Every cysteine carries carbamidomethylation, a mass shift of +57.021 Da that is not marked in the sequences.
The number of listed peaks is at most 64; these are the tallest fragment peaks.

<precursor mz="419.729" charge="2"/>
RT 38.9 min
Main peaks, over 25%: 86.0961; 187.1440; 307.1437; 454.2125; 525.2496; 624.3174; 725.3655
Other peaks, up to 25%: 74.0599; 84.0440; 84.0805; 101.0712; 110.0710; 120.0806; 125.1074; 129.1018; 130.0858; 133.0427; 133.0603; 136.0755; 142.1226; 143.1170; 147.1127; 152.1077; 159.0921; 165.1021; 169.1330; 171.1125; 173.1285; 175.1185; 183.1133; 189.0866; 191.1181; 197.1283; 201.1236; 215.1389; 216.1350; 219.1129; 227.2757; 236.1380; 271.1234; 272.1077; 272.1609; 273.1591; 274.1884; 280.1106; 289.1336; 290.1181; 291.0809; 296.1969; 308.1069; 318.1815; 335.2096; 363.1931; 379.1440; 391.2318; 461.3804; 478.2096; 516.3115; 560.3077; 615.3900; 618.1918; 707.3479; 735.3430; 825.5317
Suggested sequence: ITVAFCK 0.99
Modifications: only the fixed ones | Calculated monoisotopic mass: 837.4419 Da | Explained intensity: 85% | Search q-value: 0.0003 | Observed mass: 837.443 Da | Order not fixed by the main ion series: none
Ions assigned: {"y1": 147.1127, "y2": 307.1437, "y3": 454.2125, "y4": 525.2496, "y5": 624.3174, "y6": 725.3655, "b2": 215.1389, "y1-H2O": 129.1018, "y1-NH3": 130.0858, "y2-H2O": 289.1336, "y2-NH3": 290.1181, "y6-H2O": 707.3479, "b2-H2O": 197.1283, "b3-H2O": 296.1969, "a2": 187.1440, "VA-CO internal": 143.1170, "VA internal": 171.1125, "TV-CO internal": 173.1285, "TV-H2O internal": 183.1133, "AF-CO internal": 191.1181, "TV internal": 201.1236, "AF internal": 219.1129, "TVA internal": 272.1609, "FC-CO internal": 280.1106, "FC internal": 308.1069, "VAF internal": 318.1815, "AFC internal": 379.1440, "VAFC internal": 478.2096, "immonium T": 74.0599, "immonium K-NH3": 84.0805, "immonium L/I": 86.0961, "immonium F": 120.0806, "immonium C(cam)": 133.0427}

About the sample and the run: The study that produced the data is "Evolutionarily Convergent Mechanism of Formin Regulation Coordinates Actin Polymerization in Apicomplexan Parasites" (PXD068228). Derived from Toxoplasma gondii ME49. Experimental condition: strain: ME49; extract: in-gel tryptic digest. Protease used: trypsin. Instrument of acquisition: Orbitrap Eclipse.